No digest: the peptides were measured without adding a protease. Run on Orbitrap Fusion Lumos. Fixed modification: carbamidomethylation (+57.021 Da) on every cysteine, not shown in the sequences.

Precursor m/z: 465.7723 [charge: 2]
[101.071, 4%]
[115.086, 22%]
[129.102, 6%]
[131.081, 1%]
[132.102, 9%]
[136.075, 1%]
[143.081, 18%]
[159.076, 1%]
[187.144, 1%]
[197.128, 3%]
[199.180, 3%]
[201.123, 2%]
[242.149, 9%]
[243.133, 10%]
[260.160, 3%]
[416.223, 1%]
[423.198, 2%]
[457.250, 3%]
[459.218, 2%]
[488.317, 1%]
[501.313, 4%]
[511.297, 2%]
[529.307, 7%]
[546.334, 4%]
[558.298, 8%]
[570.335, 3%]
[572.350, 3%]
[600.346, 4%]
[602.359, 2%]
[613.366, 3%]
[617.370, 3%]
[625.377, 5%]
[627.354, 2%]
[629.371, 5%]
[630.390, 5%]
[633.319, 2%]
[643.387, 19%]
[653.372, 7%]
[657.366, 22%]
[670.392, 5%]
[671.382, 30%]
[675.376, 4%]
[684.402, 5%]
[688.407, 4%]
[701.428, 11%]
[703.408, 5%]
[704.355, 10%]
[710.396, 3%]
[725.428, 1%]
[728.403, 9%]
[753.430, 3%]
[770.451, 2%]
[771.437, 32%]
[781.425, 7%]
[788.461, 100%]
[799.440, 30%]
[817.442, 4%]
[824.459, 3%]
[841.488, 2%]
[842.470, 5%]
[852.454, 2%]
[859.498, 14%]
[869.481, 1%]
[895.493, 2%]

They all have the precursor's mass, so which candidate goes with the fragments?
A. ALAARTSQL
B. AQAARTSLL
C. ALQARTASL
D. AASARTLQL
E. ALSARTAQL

Candidate D, AASARTLQL.

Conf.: 99%
Peak labels:
- y7, 788.46
- y7-NH3, 771.44
- b7, 671.38
- b8, 799.44
- a2, 115.09
- a7, 643.39
- b2, 143.08
- y8, 859.50
- y6, 701.43
- y2-NH3, 243.13
- y1, 132.10
- y2-H2O, 242.15
- b6, 558.30
- b8-H2O, 781.43
- b7-H2O, 653.37
- y5, 630.39
- y6-NH3, 684.40
- y8-NH3, 842.47
- immonium Q, 101.07
- b5, 457.25
- y5-NH3, 613.37
- y2, 260.16
- y8-H2O, 841.49
- y7-H2O, 770.45
- internal SART, 416.22
- internal AS, 159.08
- internal AS-CO, 131.08